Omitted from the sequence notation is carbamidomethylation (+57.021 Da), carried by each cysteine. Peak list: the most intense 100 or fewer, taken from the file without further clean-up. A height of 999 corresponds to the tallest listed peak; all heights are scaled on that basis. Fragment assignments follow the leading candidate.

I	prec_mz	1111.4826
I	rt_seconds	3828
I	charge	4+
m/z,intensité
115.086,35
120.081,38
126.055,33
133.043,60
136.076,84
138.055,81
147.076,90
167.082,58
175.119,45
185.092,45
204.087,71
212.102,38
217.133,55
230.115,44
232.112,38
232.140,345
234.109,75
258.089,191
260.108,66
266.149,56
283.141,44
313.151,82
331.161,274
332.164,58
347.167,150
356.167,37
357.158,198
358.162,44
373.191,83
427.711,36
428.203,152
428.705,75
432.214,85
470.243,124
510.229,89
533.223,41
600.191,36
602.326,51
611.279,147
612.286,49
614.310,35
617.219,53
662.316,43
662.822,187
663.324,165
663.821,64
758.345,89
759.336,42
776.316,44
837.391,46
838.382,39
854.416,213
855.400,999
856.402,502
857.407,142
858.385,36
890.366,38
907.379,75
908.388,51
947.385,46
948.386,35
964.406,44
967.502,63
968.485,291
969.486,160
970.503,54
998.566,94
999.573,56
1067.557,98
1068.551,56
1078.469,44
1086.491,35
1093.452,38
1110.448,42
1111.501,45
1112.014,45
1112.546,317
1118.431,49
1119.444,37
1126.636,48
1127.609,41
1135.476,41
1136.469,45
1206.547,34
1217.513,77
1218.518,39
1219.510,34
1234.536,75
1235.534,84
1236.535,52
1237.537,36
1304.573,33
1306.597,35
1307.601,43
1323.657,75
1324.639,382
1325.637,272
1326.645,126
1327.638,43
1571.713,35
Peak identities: 120.081 (immonium F); 133.043 (immonium C(cam)); 136.076 (immonium Y); 175.119 (y(1)); 212.102 (TQ-H2O internal); 230.115 (TQ internal); 232.112 (a(2)); 232.140 (y(2)); 258.089 (PC internal); 260.108 (b(2)); 313.151 (TQT-H2O internal); 331.161 (TQT internal); 332.164 (TQT internal isotope); 347.167 (y(3)); 356.167 (b(3)-NH3); 357.158 (PCV internal); 358.162 (PCV internal isotope); 373.191 (b(3)); 428.203 (y(7)++); 428.705 (y(7)++ isotope); 470.243 (PCVL internal); 510.229 (y(4)); 533.223 (b(4)); 611.279 (y(5)); 612.286 (y(5) isotope); 662.822 (y(11)++); 663.324 (y(11)++ isotope); 663.821 (y(11)++ 2nd isotope); 758.345 (y(6)); 837.391 (y(7)-H2O); 838.382 (y(7)-NH3); 855.400 (y(7)); 856.402 (y(7) isotope); 857.407 (y(7) 2nd isotope); 890.366 (b(7)-NH3); 907.379 (b(7)); 908.388 (b(7) isotope); 947.385 (b(8)-NH3); 948.386 (b(8)-NH3 isotope); 964.406 (b(8)); 968.485 (y(8)); 969.486 (y(8) isotope); 1067.557 (y(9)); 1068.551 (y(9) isotope); 1118.431 (b(10)-NH3); 1119.444 (b(10)-NH3 isotope); 1135.476 (b(10)); 1136.469 (b(10) isotope); 1206.547 (a(11)); 1234.536 (b(11)); 1235.534 (b(11) isotope); 1236.535 (b(11) 2nd isotope); 1237.537 (b(11) 3rd isotope); 1307.601 (y(11)-NH3); 1324.639 (y(11)); 1325.637 (y(11) isotope); 1326.645 (y(11) 2nd isotope); 1327.638 (y(11) 3rd isotope)
Call: QMLCTCLGNGVSCQETAVTQTYGGNSN(deam)GEPCVLPFTYN(deam)GR (confidence 0.75); else QMLCTCLGNGVSCQETAVTQTYGGN(deam)SNGEPCVLPFTYN(deam)GR (confidence 0.05)
These differ only in where the modification sits.
Protein match: Fibronectin (FN1, P02751)
Residues: 330-369
Species: Homo sapiens

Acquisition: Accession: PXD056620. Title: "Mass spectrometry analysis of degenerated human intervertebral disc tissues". Organism of origin: Homo sapiens. The enzyme used for digestion was trypsin. Instrument: Q Exactive HF; fragmentation: HCD.